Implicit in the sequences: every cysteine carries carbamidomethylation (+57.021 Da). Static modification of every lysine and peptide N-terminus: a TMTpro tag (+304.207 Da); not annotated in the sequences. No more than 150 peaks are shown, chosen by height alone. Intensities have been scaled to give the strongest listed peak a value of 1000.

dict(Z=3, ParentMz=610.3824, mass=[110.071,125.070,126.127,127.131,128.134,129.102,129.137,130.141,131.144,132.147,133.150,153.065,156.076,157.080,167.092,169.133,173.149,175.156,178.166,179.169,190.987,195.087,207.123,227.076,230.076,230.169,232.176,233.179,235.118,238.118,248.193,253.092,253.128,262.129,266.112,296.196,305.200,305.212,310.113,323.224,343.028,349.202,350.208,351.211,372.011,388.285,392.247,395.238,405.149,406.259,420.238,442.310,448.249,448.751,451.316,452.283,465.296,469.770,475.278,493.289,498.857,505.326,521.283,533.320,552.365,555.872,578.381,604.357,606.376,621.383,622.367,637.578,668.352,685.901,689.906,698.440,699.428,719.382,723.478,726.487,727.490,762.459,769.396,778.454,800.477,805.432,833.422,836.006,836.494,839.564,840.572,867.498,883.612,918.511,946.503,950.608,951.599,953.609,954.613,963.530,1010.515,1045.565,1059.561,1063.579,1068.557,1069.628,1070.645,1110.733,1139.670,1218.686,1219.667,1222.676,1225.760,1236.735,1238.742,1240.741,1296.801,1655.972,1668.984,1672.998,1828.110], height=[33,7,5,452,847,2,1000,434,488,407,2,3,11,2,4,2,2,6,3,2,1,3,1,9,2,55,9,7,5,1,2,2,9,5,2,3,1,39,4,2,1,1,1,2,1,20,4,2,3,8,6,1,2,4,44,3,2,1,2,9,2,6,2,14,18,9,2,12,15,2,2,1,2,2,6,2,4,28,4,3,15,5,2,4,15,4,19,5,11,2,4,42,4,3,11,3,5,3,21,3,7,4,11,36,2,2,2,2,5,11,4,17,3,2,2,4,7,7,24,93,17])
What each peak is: 451.316 y1, 883.612 y2, 442.310 y2++, 498.857 y3++, 1110.733 y4, 555.872 y4++, 1225.760 y5, 1296.801 y6, 698.440 y7++, 533.320 b2, 604.357 b3, 719.382 b4, 833.422 b5, 946.503 b6, 689.906 b7++, 406.259 a1, 505.326 a2, 805.432 a5, 918.511 a6, 305.212 cleaved tag, 126.127 tag reporter, 127.131 tag reporter, 128.134 tag reporter, 129.137 tag reporter, 130.141 tag reporter, 131.144 tag reporter, 132.147 tag reporter, 133.150 tag reporter
Top candidate: EVADNLKK, confident
Modified residues: only the fixed ones | Molecular formula: C63[13C]21H144N14[15N]6O23 | Monoisotopic mass: 1828.1240 Da | Intensity explained: 84% | Bond coverage: 7 of 7 | Order not shown by the fragments: none

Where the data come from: Digestion protease: trypsin. These spectra were measured on Orbitrap Exploris 480. Processing: isotope clusters collapsed and converted to charge 1; other peaks left as measured.